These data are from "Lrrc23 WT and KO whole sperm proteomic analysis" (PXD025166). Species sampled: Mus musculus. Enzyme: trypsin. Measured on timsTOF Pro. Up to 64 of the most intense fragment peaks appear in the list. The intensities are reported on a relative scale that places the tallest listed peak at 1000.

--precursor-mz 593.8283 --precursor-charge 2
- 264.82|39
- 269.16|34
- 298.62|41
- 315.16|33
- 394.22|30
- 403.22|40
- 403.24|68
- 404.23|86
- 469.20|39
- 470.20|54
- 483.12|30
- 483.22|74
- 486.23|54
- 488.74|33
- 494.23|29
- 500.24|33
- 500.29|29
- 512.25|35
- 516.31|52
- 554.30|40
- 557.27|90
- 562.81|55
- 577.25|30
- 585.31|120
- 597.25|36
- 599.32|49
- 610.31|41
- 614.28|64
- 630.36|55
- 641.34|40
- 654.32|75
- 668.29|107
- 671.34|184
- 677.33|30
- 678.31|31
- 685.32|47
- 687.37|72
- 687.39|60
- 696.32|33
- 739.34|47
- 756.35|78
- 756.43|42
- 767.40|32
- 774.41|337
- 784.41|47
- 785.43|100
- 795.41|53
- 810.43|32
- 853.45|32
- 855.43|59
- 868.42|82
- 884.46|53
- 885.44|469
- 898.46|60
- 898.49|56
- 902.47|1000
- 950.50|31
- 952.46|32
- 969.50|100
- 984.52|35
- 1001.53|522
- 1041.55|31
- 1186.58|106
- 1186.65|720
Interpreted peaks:
403.22 y4
516.31 y5
630.36 y6
687.37 y7
774.41 y8
902.47 y9
1001.53 y10
500.29 b4
671.34 b6
898.46 b8
969.50 b9
884.46 y9-H2O
885.44 y9-NH3
984.52 y10-NH3
654.32 b6-NH3
767.40 b7-NH3
585.31 parent-NH3 2+
1186.65 parent
315.16 internal-VQS
Best hit: (+57.02)-KVQSGNINAAK
How sure: likely, 65%
Alternative assignments: K(+57.02)VQSGNINAAK - unlikely, 25%
Neutral mass: 1185.642 Da